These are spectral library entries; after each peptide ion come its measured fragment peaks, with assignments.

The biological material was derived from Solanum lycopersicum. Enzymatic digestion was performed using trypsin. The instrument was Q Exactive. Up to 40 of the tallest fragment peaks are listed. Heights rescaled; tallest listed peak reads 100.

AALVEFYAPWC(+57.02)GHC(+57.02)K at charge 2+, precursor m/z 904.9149
120.0806  10 (Imm-F)
136.0754  9 (Imm-Y)
143.0815  5 (b2)
147.1122  5 (y1)
175.1191  5
183.1489  15
185.1653  12 (internal LV-CO)
211.1436  23
213.1590  10 (internal LV)
229.1188  9 (internal VE)
256.1419  4
256.1660  64 (b3)
307.1429  5 (y2)
311.1389  4 (internal FY)
327.2400  11 (a4)
355.2326  9 (b4)
376.1862  9 (internal VEF)
385.2061  5
501.2246  16 (y4)
631.3434  5 (b6)
638.2518  10 (internal PWC(+57.02)GH)
661.2523  20 (y5)
819.9360  6
847.3177  5
926.3702  5
928.4928  5
929.4917  10
944.3873  100 (y7)
1015.4219  47 (y8)
1028.5549  4
1156.6062  4
1178.4868  32 (y9)
1325.5585  26 (y10)
1327.5502  9
1357.6974  16
1427.7262  5
1428.7300  16
1454.5996  28 (y11)
1553.6682  5 (y12)
1554.6708  5 (y12 13C)
P(correct): 99%